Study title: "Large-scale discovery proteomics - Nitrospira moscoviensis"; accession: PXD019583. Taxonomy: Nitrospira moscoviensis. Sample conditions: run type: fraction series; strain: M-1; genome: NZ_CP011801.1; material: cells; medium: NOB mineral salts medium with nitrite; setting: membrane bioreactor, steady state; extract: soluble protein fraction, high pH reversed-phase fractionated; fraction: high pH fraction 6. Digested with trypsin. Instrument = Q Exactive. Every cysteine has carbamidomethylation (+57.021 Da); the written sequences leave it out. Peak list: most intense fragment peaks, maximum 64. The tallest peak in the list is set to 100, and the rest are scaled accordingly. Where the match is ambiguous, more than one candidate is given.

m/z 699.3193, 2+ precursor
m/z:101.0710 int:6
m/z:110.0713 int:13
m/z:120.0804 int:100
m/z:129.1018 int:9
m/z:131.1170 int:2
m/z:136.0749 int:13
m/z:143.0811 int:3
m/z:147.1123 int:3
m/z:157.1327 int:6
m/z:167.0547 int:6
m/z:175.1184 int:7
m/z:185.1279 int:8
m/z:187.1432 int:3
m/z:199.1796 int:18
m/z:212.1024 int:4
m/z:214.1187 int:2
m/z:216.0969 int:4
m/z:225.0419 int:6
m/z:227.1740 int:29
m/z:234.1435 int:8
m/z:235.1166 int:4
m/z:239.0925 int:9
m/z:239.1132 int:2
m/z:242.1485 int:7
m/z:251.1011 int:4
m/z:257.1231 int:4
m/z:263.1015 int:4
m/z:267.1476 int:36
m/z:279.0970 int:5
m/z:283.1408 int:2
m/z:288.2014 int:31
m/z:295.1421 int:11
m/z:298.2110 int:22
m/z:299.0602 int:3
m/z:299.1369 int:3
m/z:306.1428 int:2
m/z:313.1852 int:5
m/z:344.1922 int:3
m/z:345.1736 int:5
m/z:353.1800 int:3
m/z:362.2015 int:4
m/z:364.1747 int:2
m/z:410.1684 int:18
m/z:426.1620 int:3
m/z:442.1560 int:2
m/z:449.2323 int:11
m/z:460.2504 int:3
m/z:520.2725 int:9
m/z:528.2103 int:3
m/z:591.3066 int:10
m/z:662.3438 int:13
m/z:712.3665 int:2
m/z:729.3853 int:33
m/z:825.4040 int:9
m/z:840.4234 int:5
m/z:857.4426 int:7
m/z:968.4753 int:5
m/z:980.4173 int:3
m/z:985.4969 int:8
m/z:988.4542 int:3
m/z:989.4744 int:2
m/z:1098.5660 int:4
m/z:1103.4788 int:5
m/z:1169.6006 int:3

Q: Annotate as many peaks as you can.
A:
101.0710 imm(Q)
120.0804 imm(F)
129.1018 y1-H2O
136.0749 imm(Y)
143.0811 internal-AA
147.1123 y1
214.1187 internal-AAA
216.0969 internal-SQ
234.1435 y2
251.1011 internal-DY-CO
263.1015 internal-FD
267.1476 a2
279.0970 internal-DY
295.1421 b2
306.1428 internal-YAA
344.1922 y3-H2O
345.1736 y3-NH3
362.2015 y3
410.1684 b3
426.1620 internal-FDY
442.1560 internal-DYY
449.2323 y4
520.2725 y5
591.3066 y6
662.3438 y7
825.4040 y8

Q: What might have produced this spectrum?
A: FFDYYAAASQSK
Certainty: 99%
Further peaks fit a co-eluting peptide: LLALQQPTAGDLR/2 at m/z 698.40, with y1 175.1184, b2 227.1740, y2 288.2014, b3 298.2110, y4 460.2504, y7 729.3853, y8 857.4426, y9 985.4969